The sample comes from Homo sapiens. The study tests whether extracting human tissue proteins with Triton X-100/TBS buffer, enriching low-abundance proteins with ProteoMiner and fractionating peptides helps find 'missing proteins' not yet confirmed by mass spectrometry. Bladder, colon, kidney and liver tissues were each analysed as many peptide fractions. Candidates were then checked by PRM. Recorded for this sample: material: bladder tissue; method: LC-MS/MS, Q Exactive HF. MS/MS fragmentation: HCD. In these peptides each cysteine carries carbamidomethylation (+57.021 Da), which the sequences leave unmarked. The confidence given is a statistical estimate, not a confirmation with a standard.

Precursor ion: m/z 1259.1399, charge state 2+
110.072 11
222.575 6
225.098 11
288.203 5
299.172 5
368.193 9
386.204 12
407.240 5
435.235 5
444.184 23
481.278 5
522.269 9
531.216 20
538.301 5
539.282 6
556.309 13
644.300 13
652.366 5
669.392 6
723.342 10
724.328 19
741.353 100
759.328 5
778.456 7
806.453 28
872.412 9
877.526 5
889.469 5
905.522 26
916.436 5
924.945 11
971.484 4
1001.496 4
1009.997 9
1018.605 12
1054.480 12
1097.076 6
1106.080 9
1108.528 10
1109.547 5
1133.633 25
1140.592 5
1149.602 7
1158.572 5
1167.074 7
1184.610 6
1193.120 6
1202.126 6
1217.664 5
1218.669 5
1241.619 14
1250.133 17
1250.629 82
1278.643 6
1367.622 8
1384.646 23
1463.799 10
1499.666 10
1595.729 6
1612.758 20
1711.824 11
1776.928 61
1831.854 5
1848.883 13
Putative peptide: AINSLGIHVLDSSRPTDPLSHSSN
Conf.: 99%
Modifications: none
Formula: C106H173N33O38
Theoretical neutral mass: 2516.2619 Da
Intensity explained: 89%
Source protein: ATPase WRNIP1 (WRNIP1, Q96S55)
Protein's organism: Homo sapiens
Order not shown by the fragments: A1-I2, S12-R14, P15-D17
Annotated peaks: Imm-H at 110.07, int SH at 225.10, b3+ at 299.17, b4-H2O+ at 368.19, b4+ at 386.20, int GIHV at 407.24, int PLSH at 435.24, y4+ at 444.18, b5-H2O+ at 481.28, int PLSHS at 522.27, y5+ at 531.22, b6-H2O+ at 538.30, b6-NH3+ at 539.28, b6+ at 556.31, y6+ at 644.30, b7-NH3+ at 652.37, b7+ at 669.39, y7-H2O+ at 723.34, y7-NH3+ at 724.33, y7+ at 741.35, a8+ at 778.46, b8+ at 806.45, a9+ at 877.53, b9+ at 905.52, y17-NH3++ at 916.44, y17++ at 924.95, y19++ at 1010.00, b10+ at 1018.61, y10+ at 1054.48, b21-H2O++ at 1097.08, b21++ at 1106.08, b11+ at 1133.63, b22-H2O++ at 1140.59, b22++ at 1149.60, y22-NH3++ at 1158.57, y22++ at 1167.07, b23++ at 1193.12, p-H2O++ at 1250.13, p-NH3++ at 1250.63, y13-NH3+ at 1367.62, y13+ at 1384.65, b14+ at 1463.80, y14+ at 1499.67, y15-NH3+ at 1595.73, y15+ at 1612.76, y16+ at 1711.82, b17+ at 1776.93, y17-NH3+ at 1831.85, y17+ at 1848.88